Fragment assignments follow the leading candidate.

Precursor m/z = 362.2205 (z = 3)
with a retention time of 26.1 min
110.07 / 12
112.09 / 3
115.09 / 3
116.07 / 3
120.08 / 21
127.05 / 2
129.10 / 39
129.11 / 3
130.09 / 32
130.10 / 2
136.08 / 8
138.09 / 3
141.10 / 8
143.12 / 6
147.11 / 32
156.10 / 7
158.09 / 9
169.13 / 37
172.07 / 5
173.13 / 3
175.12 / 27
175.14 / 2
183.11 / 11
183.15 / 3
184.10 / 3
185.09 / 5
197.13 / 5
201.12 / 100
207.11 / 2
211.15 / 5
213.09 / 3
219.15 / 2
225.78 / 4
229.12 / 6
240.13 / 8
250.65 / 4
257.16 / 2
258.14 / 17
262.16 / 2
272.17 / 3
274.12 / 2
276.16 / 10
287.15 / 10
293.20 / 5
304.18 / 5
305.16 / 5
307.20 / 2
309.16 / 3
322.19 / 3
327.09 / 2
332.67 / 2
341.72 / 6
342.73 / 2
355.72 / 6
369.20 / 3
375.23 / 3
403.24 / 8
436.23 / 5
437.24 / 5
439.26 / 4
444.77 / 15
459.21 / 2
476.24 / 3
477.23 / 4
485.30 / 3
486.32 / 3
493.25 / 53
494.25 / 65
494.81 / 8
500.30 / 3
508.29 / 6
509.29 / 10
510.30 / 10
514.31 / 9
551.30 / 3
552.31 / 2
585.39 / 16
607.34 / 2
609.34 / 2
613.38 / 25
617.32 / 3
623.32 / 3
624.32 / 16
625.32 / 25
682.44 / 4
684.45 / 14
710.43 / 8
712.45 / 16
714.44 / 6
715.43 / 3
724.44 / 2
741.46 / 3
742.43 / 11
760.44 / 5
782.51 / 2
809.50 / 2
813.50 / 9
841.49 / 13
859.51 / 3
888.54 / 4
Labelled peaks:
| m/z | ion |
|---|---|
| 112.09 | R-NH3 immonium |
| 120.08 | F immonium |
| 129.10 | y1-H2O |
| 129.11 | R immonium |
| 130.09 | y1-NH3 |
| 147.11 | y1 |
| 169.13 | a2 |
| 197.13 | b2 |
| 250.65 | b4++ |
| 258.14 | y2-H2O |
| 276.16 | y2 |
| 355.72 | b6++ |
| 375.23 | y3 |
| 439.26 | internal PLVE |
| 444.77 | y7++ |
| 485.30 | y8-H2O++ |
| 500.30 | b4 |
| 514.31 | internal FRPL |
| 682.44 | a6 |
| 710.43 | b6 |
| 724.44 | y6-NH3 |
| 741.46 | y6 |
| 809.50 | b7 |
| 888.54 | y7 |
Rank 1: PVFRPLVEK
How sure: secure
Other possibilities: nothing close
Modified residues: none | Matched intensity: 28% | Measured neutral mass: 1083.640 Da | Cleavage: one end was not made by the enzyme | Stretches of unproven order: P1-V2, P5-L6

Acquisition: For digestion, trypsin was used. Fragmentation | HCD.